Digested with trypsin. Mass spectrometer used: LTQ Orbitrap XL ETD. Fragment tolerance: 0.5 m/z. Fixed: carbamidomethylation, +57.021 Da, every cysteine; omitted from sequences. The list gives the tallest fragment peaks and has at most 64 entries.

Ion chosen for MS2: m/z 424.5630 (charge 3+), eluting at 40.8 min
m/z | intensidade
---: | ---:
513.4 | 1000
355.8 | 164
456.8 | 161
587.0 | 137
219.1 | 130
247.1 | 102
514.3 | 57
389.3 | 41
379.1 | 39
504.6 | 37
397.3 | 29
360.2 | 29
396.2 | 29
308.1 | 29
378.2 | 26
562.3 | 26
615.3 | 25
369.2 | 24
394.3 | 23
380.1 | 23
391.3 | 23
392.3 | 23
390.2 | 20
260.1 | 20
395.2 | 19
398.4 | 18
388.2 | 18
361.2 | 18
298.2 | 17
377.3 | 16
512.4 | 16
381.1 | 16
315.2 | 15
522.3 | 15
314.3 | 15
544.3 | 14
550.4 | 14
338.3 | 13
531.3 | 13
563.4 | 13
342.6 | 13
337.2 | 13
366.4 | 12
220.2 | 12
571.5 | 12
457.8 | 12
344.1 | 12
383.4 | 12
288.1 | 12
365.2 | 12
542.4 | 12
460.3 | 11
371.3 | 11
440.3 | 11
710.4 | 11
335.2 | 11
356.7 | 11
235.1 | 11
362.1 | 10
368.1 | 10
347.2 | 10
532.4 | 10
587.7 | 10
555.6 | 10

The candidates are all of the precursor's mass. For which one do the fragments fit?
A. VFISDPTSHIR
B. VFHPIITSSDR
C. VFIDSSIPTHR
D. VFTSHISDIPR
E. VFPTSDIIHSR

Answer: A

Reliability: confident, 99%
Peaks accounted for: 513.4 is y9++, 355.8 is y6++, 456.8 is y8++, 587.0 is y10++, 219.1 is a2, 247.1 is b2, 360.2 is b3, 562.3 is b5